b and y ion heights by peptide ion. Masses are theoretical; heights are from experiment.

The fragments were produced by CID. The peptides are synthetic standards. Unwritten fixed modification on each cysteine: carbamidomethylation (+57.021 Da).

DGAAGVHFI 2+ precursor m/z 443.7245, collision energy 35
• 132.102, int 10 y(1)
• 173.056, int 100 b(2)
• 244.093, int 220 b(3)
• 279.170, int 60 y(2)
• 286.663, int 130 y(5)++
• 315.130, int 290 b(4)
• 322.182, int 80 y(6)++
• 357.700, int 70 y(7)++
• 372.151, int 80 b(5)
• 378.177, int 80 b(8)++
• 386.211, int 30 y(8)++
• 416.229, int 290 y(3)
• 471.220, int 90 b(6)
• 515.298, int 170 y(4)
• 572.319, int 1000 y(5)
• 608.279, int 60 b(7)
• 643.356, int 470 y(6)
• 714.393, int 70 y(7)
• 755.347, int 60 b(8)
• 771.415, int 20 y(8)

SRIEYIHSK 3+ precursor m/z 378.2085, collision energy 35
• 147.113, int 70 y(1)
• 179.116, int 10 b(3)++
• 186.106, int 290 y(3)++
• 234.145, int 320 y(2)
• 242.648, int 290 y(4)++
• 244.140, int 310 b(2)
• 324.179, int 580 y(5)++
• 325.169, int 110 b(5)++
• 357.224, int 320 b(3)
• 371.204, int 1000 y(3)
• 388.701, int 10 y(6)++
• 445.243, int 60 y(7)++
• 450.240, int 360 b(7)++
• 484.288, int 550 y(4)
• 486.267, int 990 b(4)
• 493.756, int 260 b(8)++
• 523.293, int 30 y(8)++
• 647.351, int 260 y(5)
• 649.330, int 910 b(5)
• 762.414, int 240 b(6)
• 776.394, int 20 y(6)

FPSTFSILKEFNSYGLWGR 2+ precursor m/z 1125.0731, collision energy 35
• 418.220, int 43 y(3)
• 433.208, int 32 b(4)
• 531.304, int 32 y(4)
• 550.270, int 21 y(9)++
• 575.811, int 65 b(10)++
• 580.277, int 21 b(5)
• 588.325, int 129 y(5)
• 649.345, int 54 b(11)++
• 667.309, int 43 b(6)
• 678.838, int 32 y(11)++
• 735.380, int 43 y(12)++
• 751.389, int 75 y(6)
• 780.393, int 65 b(7)
• 831.414, int 21 b(14)++
• 835.438, int 43 y(14)++
• 838.421, int 226 y(7)
• 859.925, int 43 b(15)++
• 893.477, int 75 b(8)
• 908.973, int 21 y(15)++
• 952.464, int 355 y(8)
• 959.497, int 172 y(16)++
• 1003.013, int 172 y(17)++
• 1009.507, int 32 b(17)++
• 1021.572, int 204 b(9)
• 1038.017, int 86 b(18)++
• 1051.539, int 215 y(18)++
• 1099.532, int 570 y(9)
• 1150.614, int 129 b(10)
• 1228.575, int 1000 y(10)
• 1297.683, int 129 b(11)
• 1356.670, int 828 y(11)
• 1411.726, int 118 b(12)
• 1469.754, int 882 y(12)
• 1498.758, int 54 b(13)
• 1582.838, int 183 y(13)
• 1661.821, int 75 b(14)
• 1669.870, int 290 y(14)
• 1816.938, int 65 y(15)
• 1831.927, int 75 b(16)
• 1917.986, int 21 y(16)